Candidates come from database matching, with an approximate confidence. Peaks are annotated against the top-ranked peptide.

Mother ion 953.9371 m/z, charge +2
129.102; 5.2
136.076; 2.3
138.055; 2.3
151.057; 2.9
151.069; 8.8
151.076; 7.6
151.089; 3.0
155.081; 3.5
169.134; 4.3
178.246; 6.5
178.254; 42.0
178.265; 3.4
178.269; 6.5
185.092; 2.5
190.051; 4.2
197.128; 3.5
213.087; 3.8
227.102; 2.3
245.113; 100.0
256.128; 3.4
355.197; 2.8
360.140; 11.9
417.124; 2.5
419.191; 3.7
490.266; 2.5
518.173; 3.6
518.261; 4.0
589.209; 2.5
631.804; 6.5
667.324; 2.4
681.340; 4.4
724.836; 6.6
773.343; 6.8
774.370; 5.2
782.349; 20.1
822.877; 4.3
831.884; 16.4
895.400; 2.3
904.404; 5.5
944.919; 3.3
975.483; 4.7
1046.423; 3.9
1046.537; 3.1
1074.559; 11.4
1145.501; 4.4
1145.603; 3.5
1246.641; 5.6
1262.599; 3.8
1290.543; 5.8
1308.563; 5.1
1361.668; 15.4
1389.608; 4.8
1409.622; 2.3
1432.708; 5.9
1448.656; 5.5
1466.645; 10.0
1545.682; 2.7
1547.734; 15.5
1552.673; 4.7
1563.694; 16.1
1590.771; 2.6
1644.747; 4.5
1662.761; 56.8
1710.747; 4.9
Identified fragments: y2 +PE (245.11) | y3 +D (360.14) | y12 (1290.54) | y13 +V (1389.61) | y14 +Y (1552.67) | y16 +GT (1710.75) | y17^2 +P (904.40) | b2 +VP (197.13) | b4 +GT (355.20) | b5 +Y (518.26) | b10 (1074.56) | b11 +A (1145.60) | b12 +T (1246.64) | b13 +D (1361.67) | b13^2 (681.34) | b14 +A (1432.71) | b15 +D (1547.73) | b15^2 (774.37) | b16 +D (1662.76) | b16^2 (831.88) | y2-18 (227.10) | y17-18^2 (895.40) | b16-18 (1644.75) | b16-18^2 (822.88) | a2 (169.13) | a5 (490.27) | internal PG (155.08) | internal DP-28 (185.09) | internal DP (213.09) | internal PGT (256.13) | internal DADD (417.12) | internal PGTY (419.19) | imm Y (136.08)
Call: VPGTYVTRAEATDADDPE
Conf.: secure
Runners-up: none
Molecular formula: C80H123N21O33 | Backbone bonds with an ion: 12 of 17 | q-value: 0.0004 | Organism: Homo sapiens

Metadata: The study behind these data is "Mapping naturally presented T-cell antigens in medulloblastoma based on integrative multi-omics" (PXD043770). The sample comes from Homo sapiens. Sample details: material: brain tumor tissue; clinical group: medulloblastoma; extract: HLA class II immunoprecipitation (Tü39 and L243). The peptides were analyzed without enzymatic digestion. The spectra come from Orbitrap Fusion Lumos, and fragmentation was by HCD.